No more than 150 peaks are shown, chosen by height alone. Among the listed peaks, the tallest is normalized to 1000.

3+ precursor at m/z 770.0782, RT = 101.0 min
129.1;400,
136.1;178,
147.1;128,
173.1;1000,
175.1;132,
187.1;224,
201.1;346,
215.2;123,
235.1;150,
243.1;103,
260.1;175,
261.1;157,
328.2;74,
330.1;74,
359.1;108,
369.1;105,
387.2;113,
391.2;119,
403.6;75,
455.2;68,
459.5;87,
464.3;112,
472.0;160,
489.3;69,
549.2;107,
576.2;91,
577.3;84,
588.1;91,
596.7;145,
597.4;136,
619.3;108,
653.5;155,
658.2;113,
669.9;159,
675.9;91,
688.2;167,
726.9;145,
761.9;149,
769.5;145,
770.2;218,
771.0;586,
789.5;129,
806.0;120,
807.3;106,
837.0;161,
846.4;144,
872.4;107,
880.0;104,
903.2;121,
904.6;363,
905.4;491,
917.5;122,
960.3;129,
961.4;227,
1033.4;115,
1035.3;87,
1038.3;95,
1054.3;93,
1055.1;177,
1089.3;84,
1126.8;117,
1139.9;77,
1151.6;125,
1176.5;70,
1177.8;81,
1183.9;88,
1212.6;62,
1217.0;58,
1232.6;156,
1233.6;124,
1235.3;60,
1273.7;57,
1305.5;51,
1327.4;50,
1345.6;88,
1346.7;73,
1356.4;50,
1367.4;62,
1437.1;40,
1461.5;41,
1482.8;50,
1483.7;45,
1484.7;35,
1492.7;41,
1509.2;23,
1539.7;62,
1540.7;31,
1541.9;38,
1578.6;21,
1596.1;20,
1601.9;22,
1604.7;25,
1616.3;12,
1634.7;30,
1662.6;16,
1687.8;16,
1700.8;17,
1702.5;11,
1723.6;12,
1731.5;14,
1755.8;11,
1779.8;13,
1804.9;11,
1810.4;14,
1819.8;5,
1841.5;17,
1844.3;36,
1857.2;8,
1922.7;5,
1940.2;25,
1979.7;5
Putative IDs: {"SIEGLPTAGHLGSLDQDLLMLK": "confident"}
Matched intensity: 39%; Backbone bonds with an ion: 15 of 21; Measured neutral mass: 2307.213 Da
Fragment annotation:
m/z 129.1: y1-H2O
m/z 147.1: y1
m/z 173.1: a2
m/z 201.1: b2
m/z 243.1: y2-NH3
m/z 260.1: y2
m/z 330.1: b3
m/z 359.1: a4
m/z 369.1: b4-H2O
m/z 387.2: b4
m/z 391.2: y3
m/z 597.4: b6
m/z 806.0: y15^2
m/z 846.4: b17^2
m/z 903.2: b18^2
m/z 905.4: y17^2
m/z 961.4: y18^2
m/z 1055.1: y20^2
m/z 1232.6: y11
m/z 1233.6: y11 iso1
m/z 1345.6: y12
m/z 1346.7: y12 iso1
m/z 1482.8: y13
m/z 1483.7: y13 iso1
m/z 1539.7: y14
m/z 1540.7: y14 iso1
m/z 1804.9: b18

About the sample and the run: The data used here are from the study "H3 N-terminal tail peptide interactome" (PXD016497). Source species: Xenopus laevis. Streptavidin beads carrying biotinylated H3.3 tail peptides incubated with interphase or mitotic egg extracts, washed, on-bead trypsin/LysC digestion, C18 StageTip desalting; RSLCnano nanoLC coupled to an Orbitrap Fusion Tribrid; Sequest HF search (Proteome Discoverer). Protein digestion was performed with trypsin. Fragmentation by HCD. Fragment masses are of low resolution, good to about 0.5 m/z.